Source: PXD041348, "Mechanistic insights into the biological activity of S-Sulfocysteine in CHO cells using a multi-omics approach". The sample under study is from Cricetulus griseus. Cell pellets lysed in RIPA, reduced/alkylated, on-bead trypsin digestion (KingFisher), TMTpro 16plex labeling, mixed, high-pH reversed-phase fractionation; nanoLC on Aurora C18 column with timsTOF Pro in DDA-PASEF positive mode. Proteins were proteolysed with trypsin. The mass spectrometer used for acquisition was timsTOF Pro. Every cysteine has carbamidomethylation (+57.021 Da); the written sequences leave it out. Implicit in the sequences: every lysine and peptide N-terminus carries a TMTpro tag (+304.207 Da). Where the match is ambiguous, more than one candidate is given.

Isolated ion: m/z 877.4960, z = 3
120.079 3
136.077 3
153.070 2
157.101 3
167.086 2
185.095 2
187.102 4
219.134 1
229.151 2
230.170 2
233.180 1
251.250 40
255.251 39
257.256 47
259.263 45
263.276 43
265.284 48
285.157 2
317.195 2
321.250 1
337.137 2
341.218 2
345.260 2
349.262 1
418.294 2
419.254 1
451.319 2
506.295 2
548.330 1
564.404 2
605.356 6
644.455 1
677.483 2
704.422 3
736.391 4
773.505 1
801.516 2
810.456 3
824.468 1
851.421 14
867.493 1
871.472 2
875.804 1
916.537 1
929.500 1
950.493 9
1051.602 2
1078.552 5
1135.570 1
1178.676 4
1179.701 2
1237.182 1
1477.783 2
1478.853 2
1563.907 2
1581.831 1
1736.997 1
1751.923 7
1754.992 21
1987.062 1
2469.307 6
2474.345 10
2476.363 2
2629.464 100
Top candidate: LLLEYTDSSYEEKK (prob. 0.90)
Modified residues: only the fixed ones
Chemical formula: C101[13C]21H195N19[15N]6O37
Mass error: -0.4 ppm
Bonds covered: 5 of 13
Order not shown by the fragments: Y5-D7, S8-K13
Peak assignments:
451.319: y1
1478.853: y7
929.500: y10(2+)
418.294: b1
644.455: b3
773.505: b4
136.077: imm(Y)